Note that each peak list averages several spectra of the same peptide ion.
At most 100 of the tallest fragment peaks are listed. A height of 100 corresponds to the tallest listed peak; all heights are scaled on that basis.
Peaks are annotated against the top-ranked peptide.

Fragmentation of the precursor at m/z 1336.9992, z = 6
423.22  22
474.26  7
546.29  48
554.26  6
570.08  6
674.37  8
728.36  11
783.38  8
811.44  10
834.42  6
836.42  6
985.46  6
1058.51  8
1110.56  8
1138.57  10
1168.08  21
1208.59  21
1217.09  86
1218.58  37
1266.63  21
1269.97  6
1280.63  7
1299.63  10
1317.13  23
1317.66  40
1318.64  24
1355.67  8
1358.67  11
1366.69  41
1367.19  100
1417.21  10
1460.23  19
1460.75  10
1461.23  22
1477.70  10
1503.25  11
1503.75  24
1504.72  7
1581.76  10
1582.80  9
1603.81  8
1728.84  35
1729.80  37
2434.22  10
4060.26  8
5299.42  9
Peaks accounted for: PEPV internal 423.22, y(5) 546.29, KDYF internal 554.26, y(6) 674.37, b(9)-H2O 728.36, y(7) 811.44, b(12)-H2O 1058.51, y(10) 1138.57, y(22)-NH3^2+ 1208.59, y(22)^2+ 1217.09, y(23)^2+ 1266.63, y(11)-H2O 1280.63, y(24)^2+ 1317.13, y(37)^3+ 1318.64, y(25)^2+ 1366.69, y(25)^2+ M+1 1367.19, b(29)^2+ 1477.70, y(28)^2+ 1503.25, y(28)^2+ M+1 1503.75, b(16) 1581.76, b(17) 1728.84
Best hit: STSGGTAALGC[Carbamidomethyl]LVKDYFPEPVTVSWN[Deamidated]SGALTSGVHTFPAVLQSSGLYSLSSVVTVPSSSLGTQTYIC[Carbamidomethyl]NVNHKPSNTK [very low] / STSGGTAALGC[Carbamidomethyl]LVKDYFPEPVTVSWNSGALTSGVHTFPAVLQ[Deamidated]SSGLYSLSSVVTVPSSSLGTQTYIC[Carbamidomethyl]NVNHKPSNTK [very low]
The peaks do not settle the modification site.

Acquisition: The method of fragmentation was HCD.